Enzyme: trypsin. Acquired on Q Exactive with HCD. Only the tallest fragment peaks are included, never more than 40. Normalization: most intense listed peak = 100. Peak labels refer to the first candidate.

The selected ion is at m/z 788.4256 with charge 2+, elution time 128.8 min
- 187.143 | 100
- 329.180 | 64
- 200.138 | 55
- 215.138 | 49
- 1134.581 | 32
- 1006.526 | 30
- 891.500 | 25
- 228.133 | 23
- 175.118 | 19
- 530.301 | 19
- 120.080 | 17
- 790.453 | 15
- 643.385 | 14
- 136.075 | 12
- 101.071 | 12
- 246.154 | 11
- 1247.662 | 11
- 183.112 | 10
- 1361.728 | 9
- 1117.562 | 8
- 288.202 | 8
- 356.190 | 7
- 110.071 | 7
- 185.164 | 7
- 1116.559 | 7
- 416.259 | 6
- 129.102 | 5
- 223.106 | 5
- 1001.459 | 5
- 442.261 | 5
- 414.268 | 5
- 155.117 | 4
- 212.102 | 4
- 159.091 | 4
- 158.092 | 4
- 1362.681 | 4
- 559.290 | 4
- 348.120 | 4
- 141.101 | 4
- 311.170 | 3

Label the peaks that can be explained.
- y1 +R, 175.118
- y2 +L, 288.202
- y3 +Q, 416.259
- y4 +N, 530.301
- y5 +L, 643.385
- y6 +F, 790.453
- y7 +T, 891.500
- y8 +D, 1006.526
- y9 +Q, 1134.581
- y10 +I, 1247.662
- b2 +TI, 215.138
- b3 +N, 329.180
- b4 +I, 442.261
- y1-NH3, 158.092
- y9-NH3, 1117.562
- b3-H2O, 311.170
- a2, 187.143
- a4, 414.268
- internal-IN-CO, 200.138
- internal-IN, 228.133
- internal-NIQ, 356.190
- Imm-Q, 101.071
- Imm-F, 120.080

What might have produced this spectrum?
* TINIQDTFLNQLR (very high, 99%)

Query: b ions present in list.
b2, b3 and b4.

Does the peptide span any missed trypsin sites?
No.

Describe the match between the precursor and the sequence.
Referenced to the computed m/z of 788.4281, the error is -3.2 ppm.